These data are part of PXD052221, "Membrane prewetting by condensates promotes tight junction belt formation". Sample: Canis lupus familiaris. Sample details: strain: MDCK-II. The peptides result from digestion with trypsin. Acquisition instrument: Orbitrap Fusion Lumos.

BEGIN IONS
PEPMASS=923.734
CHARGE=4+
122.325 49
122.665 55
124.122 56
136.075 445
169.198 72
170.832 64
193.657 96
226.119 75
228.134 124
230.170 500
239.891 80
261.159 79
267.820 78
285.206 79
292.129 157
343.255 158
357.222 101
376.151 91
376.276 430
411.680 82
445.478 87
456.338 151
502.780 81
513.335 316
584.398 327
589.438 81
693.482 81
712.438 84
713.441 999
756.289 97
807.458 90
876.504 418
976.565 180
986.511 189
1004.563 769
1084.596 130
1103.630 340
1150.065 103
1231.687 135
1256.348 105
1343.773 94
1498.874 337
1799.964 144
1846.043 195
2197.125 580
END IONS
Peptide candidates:
  (+229.16)-ILQEYQVQYTPQGDADDGK(+229.16)ENQTVHK(+229.16) 0.95
Calculated monoisotopic mass: 3690.9098 Da; Share of listed intensity explained: 78%; Cleavages seen: 16 of 25; Precursor neutral mass: 3690.907 Da; Residues the ladder does not order: Y9-T10, P11-Q12, G13-D14, A15-D16, G18-K19, E20-V24
Fragment assignments:
- 376.276: y1 +K(+229.16)
- 513.335: y2 +H
- 1084.596: y7
- 1498.874: y9 +GK(+229.16)
- 807.458: y10^2 +D
- 1799.964: y12 +AD
- 986.511: y14^2 +GD
- 2197.125: y16 +PQ
- 343.255: b1 +(+229.16)-I
- 456.338: b2 +L
- 584.398: b3 +Q
- 713.441: b4 +E
- 876.504: b5 +Y
- 1004.563: b6 +Q
- 1103.630: b7 +V
- 1231.687: b8 +Q
- 976.565: a6
- 226.119: internal-PQ
- 228.134: internal-QV
- 292.129: internal-YQ
- 136.075: immonium Y
- 230.170: whole tag